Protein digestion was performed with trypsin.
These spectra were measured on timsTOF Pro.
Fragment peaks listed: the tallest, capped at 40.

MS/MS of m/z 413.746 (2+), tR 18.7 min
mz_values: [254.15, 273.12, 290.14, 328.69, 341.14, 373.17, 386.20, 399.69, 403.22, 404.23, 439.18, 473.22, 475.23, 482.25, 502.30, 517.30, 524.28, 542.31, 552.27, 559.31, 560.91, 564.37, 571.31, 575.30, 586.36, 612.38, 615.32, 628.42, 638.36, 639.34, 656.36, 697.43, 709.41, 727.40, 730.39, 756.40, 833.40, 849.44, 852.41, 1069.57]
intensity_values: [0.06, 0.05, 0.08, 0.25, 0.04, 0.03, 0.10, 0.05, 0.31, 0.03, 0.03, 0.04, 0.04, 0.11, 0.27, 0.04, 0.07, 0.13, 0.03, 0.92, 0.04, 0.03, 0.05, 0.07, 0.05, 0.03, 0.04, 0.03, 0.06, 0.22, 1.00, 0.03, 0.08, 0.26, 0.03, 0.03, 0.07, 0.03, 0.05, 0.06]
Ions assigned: 656.36: y6, 559.31: y5, 502.30: y4, 727.40: y7, 328.69: y6^2, 639.34: y6-NH3, 386.20: y3-NH3, 290.14: y2, 638.36: y6-H2O
Shortlist: {"VAPGVIDR": "98%"}
Intensity explained: 63% | Cleavages seen: 5 of 7 | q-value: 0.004 | Order not fixed by the main ion series: V5-I6, D7-R8